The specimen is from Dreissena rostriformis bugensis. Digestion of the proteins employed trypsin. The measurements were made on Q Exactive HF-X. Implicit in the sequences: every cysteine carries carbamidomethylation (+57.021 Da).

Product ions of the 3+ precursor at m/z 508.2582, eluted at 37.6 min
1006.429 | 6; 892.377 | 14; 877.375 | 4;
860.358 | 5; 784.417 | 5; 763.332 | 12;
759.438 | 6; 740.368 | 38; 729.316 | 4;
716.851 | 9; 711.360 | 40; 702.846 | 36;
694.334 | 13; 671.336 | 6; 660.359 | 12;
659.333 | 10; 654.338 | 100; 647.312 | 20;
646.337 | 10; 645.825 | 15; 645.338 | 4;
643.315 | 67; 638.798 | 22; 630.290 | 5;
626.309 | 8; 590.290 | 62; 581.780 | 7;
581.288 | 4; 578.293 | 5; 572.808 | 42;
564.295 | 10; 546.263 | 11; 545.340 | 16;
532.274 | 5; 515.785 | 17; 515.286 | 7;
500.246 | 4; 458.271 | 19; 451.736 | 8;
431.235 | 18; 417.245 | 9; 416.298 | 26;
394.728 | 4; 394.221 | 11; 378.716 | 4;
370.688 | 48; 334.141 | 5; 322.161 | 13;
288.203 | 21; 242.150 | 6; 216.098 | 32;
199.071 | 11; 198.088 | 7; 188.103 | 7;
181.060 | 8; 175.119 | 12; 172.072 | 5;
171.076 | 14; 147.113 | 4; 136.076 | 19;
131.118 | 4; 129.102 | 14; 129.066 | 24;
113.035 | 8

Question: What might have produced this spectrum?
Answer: TNYNDRVDEIRK
ID confidence: 0.99

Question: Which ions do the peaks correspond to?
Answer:
* 129.102 = y1-H2O
* 136.076 = imm. Y
* 147.113 = y1
* 188.103 = a2
* 198.088 = b2-H2O
* 199.071 = b2-NH3
* 216.098 = b2
* 416.298 = y3
* 458.271 = y7++
* 500.246 = int. RVDE
* 515.785 = y8++
* 545.340 = y4
* 564.295 = y9-NH3++
* 572.808 = y9++
* 645.338 = y10-H2O++
* 645.825 = y10-NH3++
* 654.338 = y10++
* 702.846 = y11-NH3++
* 711.360 = y11++
* 759.438 = y6